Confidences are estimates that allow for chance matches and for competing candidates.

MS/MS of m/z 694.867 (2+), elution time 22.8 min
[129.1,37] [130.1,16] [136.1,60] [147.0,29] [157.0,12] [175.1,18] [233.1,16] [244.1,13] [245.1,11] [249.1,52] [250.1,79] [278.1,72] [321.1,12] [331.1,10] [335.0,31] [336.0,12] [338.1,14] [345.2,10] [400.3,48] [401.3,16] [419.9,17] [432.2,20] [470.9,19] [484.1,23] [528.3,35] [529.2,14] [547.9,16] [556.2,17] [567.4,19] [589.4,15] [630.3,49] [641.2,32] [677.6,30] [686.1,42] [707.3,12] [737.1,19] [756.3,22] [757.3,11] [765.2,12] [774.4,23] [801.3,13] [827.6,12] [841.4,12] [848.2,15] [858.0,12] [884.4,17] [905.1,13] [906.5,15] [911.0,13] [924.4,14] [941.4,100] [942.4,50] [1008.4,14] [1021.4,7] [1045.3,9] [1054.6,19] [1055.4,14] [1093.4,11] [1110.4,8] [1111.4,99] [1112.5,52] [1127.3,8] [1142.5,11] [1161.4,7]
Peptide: NYGIGQDIQPKR
Confidence: almost certain, 99%
Runners-up: none
Modified residues: none; Molecular formula: C60H97N19O19; Intensity explained: 56%; Cleavages seen: 9 of 11; Measured neutral mass: 1387.719 Da; Stretches of unproven order: N1-Y2, P10-K11
Ions assigned: 941.4: y8, 1111.4: y10, 250.1: a2, 278.1: b2, 136.1: Y immonium, 1112.5: y10 13C, 942.4: y8 13C, 400.3: y3, 686.1: precursor-H2O(2+), 528.3: y4, 641.2: y5, 335.0: b3, 756.3: y6, 1054.6: y9, 175.1: y1, 556.2: y10(2+), 884.4: y7, 401.3: y3 13C, 529.2: y4 13C, 924.4: y8-NH3, 1055.4: y9 13C, 157.0: y1-H2O, 757.3: y6 13C

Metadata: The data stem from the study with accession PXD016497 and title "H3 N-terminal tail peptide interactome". The sample is from Xenopus laevis. Sample conditions: material: egg extract; extract: biotinylated H3.3 N-terminal tail peptide pull-down, streptavidin beads. The digestion used trypsin. Spectra were acquired by HCD fragmentation; the instrument was Orbitrap Fusion. MS2 resolution: low (0.5 m/z tolerance).